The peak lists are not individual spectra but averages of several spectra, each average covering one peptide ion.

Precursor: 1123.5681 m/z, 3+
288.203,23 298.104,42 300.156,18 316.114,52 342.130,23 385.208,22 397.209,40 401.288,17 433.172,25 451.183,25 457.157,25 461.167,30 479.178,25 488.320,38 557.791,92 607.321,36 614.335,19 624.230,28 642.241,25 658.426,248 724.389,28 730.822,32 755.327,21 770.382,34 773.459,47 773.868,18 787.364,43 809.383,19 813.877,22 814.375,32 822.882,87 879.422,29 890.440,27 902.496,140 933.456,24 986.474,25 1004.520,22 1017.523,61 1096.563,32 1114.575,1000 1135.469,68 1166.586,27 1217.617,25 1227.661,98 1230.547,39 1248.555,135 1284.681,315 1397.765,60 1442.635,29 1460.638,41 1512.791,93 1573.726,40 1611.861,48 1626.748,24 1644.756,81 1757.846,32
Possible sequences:
  EADYYLNEHIPDIAIVDLGLPDEDGLSLIR | firm
Molecular formula: C151H234N36O51
Organism: Escherichia coli
Peak labels: 1114.58 (y10), 1284.68 (y12), 658.43 (y6), 902.50 (y8), 1248.56 (b10), 1227.66 (y11), 1512.79 (y14), 557.79 (y10²⁺), 822.88 (b14²⁺), 1644.76 (b14), 1135.47 (b9), 1017.52 (y9), 1397.77 (y13), 316.11 (b3), 1611.86 (y15), 773.46 (y7), 787.36 (b13²⁺), 298.10 (b3-H2O), 1460.64 (b12), 1573.73 (b13), 397.21 (int(PDIA)), 1230.55 (b10-H2O), 488.32 (y4), 1757.85 (b15), 730.82 (b12²⁺), 814.38 (b14-NH3²⁺), 1096.56 (y10-H2O), 461.17 (b4-H2O), 1442.64 (b12-H2O), 879.42 (b15²⁺), 624.23 (b5-H2O), 642.24 (b5), 986.47 (b17²⁺), 457.16 (int(PDED)), 479.18 (b4), 451.18 (a4), 1626.75 (b14-H2O), 342.13 (int(PDE)), 288.20 (y2), 813.88 (b14-H2O²⁺), 385.21 (int(VDLG)), 755.33 (b6), 614.34 (y11²⁺), 300.16 (int(DIA)), 401.29 (y3)

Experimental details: Origin (species): Escherichia coli. The fragmentation method was HCD.